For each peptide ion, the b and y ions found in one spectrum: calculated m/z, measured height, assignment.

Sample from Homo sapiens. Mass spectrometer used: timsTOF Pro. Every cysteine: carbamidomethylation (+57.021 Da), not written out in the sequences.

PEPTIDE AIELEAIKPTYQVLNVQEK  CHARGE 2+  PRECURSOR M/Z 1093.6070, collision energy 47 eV
314.17	577	b(3)
404.21	783	y(3)
556.30	824	b(5)
627.33	999	b(6)
730.41	824	y(6)
740.42	834	b(7)
829.48	783	y(7)
1318.70	947	y(11)

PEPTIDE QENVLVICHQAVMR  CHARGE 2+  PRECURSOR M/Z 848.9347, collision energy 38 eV
372.15	669	b(3)
476.26	999	y(4)
604.32	737	y(5)
683.37	593	b(6)
1226.65	491	y(10)
1325.72	220	y(11)

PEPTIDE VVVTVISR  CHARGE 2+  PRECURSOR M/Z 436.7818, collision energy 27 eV
298.21	194	b(3)
375.24	269	y(3)
399.26	55	b(4)
474.30	420	y(4)
575.35	707	y(5)
674.42	999	y(6)
773.49	118	y(7)

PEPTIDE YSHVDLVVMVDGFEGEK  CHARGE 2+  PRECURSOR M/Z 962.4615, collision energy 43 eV
388.16	525	b(3)
487.23	614	b(4)
602.26	681	b(5)
666.31	999	y(6)
715.34	200	b(6)
781.34	496	y(7)
814.41	222	b(7)
880.40	392	y(8)
1011.45	696	y(9)
1110.51	155	y(10)
1209.58	496	y(11)
1437.69	414	y(13)

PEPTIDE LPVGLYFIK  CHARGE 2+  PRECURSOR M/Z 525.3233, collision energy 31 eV
260.20	350	y(2)
310.21	260	b(3)
367.23	344	b(4)
570.33	224	y(4)
643.38	210	b(6)
683.41	196	y(5)
740.43	999	y(6)
790.45	87	b(7)
839.50	361	y(7)
936.56	283	y(8)

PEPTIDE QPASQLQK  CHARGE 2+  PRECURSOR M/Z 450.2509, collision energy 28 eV
275.17	463	y(2)
384.19	412	b(4)
388.26	559	y(3)
512.25	480	b(5)
516.31	124	y(4)
603.35	999	y(5)
625.33	322	b(6)
674.38	768	y(6)
753.39	277	b(7)
771.44	265	y(7)